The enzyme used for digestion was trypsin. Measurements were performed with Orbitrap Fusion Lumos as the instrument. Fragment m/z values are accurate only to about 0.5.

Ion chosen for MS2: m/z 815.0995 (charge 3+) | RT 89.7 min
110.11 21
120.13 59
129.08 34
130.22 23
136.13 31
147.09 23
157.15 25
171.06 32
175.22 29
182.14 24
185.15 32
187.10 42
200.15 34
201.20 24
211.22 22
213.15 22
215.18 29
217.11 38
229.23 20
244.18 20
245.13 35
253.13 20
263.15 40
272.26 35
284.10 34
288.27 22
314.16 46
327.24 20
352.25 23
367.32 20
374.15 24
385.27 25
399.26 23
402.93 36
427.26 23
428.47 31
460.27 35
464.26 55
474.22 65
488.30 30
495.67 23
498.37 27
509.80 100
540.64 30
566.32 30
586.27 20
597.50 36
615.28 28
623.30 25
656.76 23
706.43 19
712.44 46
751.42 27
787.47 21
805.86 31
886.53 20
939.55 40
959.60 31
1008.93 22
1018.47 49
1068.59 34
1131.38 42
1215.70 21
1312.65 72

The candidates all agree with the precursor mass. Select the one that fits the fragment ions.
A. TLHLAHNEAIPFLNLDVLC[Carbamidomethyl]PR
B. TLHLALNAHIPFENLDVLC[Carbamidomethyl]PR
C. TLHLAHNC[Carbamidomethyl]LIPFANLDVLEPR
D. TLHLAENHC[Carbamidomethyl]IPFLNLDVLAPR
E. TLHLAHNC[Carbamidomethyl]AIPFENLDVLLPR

Candidate E.

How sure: near certain
Peak annotations: imm. H at 110.11, imm. F at 120.13, y1-H2O at 157.15, y1 at 175.22, a2 at 187.10, b2 at 215.18, y2 at 272.26, b3 at 352.25, y3-H2O at 367.32, y3 at 385.27, b8^2 at 474.22, y4 at 498.37, b9^2 at 509.80, b14^3 at 540.64, b10^2 at 566.32, y5 at 597.50, b11^2 at 615.28, y11^2 at 656.76, y6 at 712.44, b7 at 787.47, y8 at 939.55, b9 at 1018.47, y9 at 1068.59, y10 at 1215.70, y11 at 1312.65